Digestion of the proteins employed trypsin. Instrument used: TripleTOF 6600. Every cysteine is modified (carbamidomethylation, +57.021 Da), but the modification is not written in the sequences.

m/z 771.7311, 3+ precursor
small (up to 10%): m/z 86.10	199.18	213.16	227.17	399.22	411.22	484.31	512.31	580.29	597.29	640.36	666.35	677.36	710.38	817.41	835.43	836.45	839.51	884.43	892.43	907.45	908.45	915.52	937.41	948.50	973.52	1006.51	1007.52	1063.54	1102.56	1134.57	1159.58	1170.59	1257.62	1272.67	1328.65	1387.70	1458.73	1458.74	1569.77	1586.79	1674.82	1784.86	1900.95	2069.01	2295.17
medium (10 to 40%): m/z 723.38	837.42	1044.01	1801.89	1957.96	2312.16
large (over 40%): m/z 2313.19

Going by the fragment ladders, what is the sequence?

Given a precursor m/z of 771.7311 and a charge of 3+, the neutral mass equals 2312.171 Da.

In the y series, reading runs from the C-terminus and begins at water plus a proton (19.018):
y? 666.35: +647.33 = a gap that this step does not resolve
y? 723.38: +57.03 = G
y? 836.45: +113.07 = L/I
y? 973.52: +137.07 = H
y? 1102.56: +129.04 = E
y? 1159.58: +57.02 = G
y? 1272.67: +113.09 = L/I
y? 1387.70: +115.03 = D
y? 1458.74: +71.04 = A
y? 1586.79: +128.05 = Q
y? 1801.89: +215.10 = a gap that could be N + T, or Q + S
y? 1900.95: +99.06 = V
y? 1957.96: +57.01 = G
Going from the last y ion to the whole peptide (MH+): 355.22 = a gap that this step does not resolve

b ladder as read from the N-terminus, with a proton (1.007) as the base:
b2 227.17: +226.16 = maybe L/I + L/I
b? 512.31: +285.14 = a gap that could be E + R, or V + W
b? 640.36: +128.05 = Q

The complement of y 1957.96 lies 129.06 from b 227.17: E
The complement of y 1586.79 lies 87.04 from b 640.36: S

What the steps support is {226.16}EGVQSQADLGEHLG{647.33}; they leave the rest open. Read L as L or I.

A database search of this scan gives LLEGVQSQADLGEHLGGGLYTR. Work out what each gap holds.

226.16 Da is LL, whose residues add up to 226.168.
647.33 Da is GGLYTR, whose residues add up to 647.339.
Its calculated mass is 2312.176 Da, and the precursor gives 2312.171.

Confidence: 0.99
Explained peaks: 2313.19 -> precursor | 723.38 -> y7 | 1044.01 -> y20²⁺ | 1801.89 -> y17 | 837.42 -> y16²⁺ | 1957.96 -> y19 | 1159.58 -> y11 | 199.18 -> a2 | 1272.67 -> y12 | 836.45 -> y8 | 227.17 -> b2 | 1784.86 -> y17-NH3 | 86.10 -> imm. L/I | 512.31 -> b5 | 973.52 -> y9 | 1387.70 -> y13 | 2069.01 -> y20-H2O | 1900.95 -> y18 | 710.38 -> b7-NH3 | 1569.77 -> y15-NH3 | 1586.79 -> y15 | 1458.74 -> y14 | 640.36 -> b6 | 399.22 -> LEGV internal | 484.31 -> a5 | 1102.56 -> y10 | 892.43 -> y17-H2O²⁺ | 580.29 -> y11²⁺ | 666.35 -> y6